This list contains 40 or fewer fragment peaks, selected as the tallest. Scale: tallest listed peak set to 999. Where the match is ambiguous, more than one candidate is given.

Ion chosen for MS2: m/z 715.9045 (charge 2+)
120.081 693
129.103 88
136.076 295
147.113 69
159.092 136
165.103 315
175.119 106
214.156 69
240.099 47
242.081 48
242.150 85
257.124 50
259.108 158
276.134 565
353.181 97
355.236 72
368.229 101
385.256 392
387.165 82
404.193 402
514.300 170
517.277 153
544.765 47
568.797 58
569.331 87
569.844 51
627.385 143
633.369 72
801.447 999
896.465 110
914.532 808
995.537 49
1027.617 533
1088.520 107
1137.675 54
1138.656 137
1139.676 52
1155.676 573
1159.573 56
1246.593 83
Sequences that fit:
1) FQQLLSSIEPLR: firm, 99%
Formula: C65H107N17O19
Precursor mass error: +1.1 ppm
Intensity explained: 79%
Protein's organism: Homo sapiens
Order not shown by the fragments: F1-Q2, P10-L11
What each peak is:
120.08	immonium F
175.12	y_1
214.16	internal QL-CO
242.15	internal QL
257.12	internal QQ
259.11	b_2-NH3
276.13	b_2
355.24	internal QLL
368.23	y_3-NH3
385.26	y_3
387.17	b_3-NH3
404.19	b_3
514.30	y_4
517.28	b_4
569.33	y_10-H2O(2+)
627.39	y_5
633.37	y_11-H2O(2+)
801.45	y_7
914.53	y_8
1027.62	y_9
1137.68	y_10-H2O
1138.66	y_10-NH3
1155.68	y_10

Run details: The sample was sourced from Homo sapiens. The fragments were produced by HCD.